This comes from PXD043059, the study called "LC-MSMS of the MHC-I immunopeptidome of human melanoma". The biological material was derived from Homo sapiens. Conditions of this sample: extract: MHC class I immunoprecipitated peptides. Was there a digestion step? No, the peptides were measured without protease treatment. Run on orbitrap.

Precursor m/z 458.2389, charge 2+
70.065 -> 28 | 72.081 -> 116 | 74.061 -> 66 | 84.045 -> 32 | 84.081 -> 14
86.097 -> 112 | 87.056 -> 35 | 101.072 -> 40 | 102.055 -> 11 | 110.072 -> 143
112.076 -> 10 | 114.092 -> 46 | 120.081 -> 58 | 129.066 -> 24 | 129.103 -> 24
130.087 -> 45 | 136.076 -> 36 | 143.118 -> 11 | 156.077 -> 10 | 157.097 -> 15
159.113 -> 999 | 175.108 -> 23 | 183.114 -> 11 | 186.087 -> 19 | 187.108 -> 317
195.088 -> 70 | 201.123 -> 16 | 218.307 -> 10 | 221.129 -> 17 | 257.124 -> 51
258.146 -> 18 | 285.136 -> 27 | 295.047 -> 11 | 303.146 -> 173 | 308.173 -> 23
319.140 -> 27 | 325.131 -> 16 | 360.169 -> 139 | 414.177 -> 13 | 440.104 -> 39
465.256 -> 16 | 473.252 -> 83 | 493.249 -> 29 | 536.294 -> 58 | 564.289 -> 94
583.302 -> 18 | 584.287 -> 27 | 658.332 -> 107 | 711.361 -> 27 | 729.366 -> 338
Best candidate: SVAGQIGHF - 0.99
Mods: none; Chemical formula: C41H62N12O12; Share of listed intensity explained: 79%; Bonds covered: 5 of 8; Protein: Prostaglandin reductase 2 (PTGR2, Q8N8N7); Location: 169-177; Species: Homo sapiens; Precursor neutral mass: 914.463 Da; Order taken from the database: S1-V2, G4-Q5, H8-F9
What each peak is:
| m/z | ion |
|---|---|
| 72.081 | immonium V |
| 84.045 | immonium Q-NH3 |
| 86.097 | immonium L/I |
| 101.072 | immonium Q |
| 110.072 | immonium H |
| 120.081 | immonium F |
| 129.066 | int AG |
| 159.113 | a2 |
| 186.087 | int GQ |
| 187.108 | b2 |
| 195.088 | int GH |
| 257.124 | int AGQ |
| 258.146 | b3 |
| 285.136 | y2-H2O |
| 303.146 | y2 |
| 308.173 | int IGH |
| 360.169 | y3 |
| 473.252 | y4 |
| 584.287 | y5-NH3 |
| 658.332 | y6 |
| 729.366 | y7 |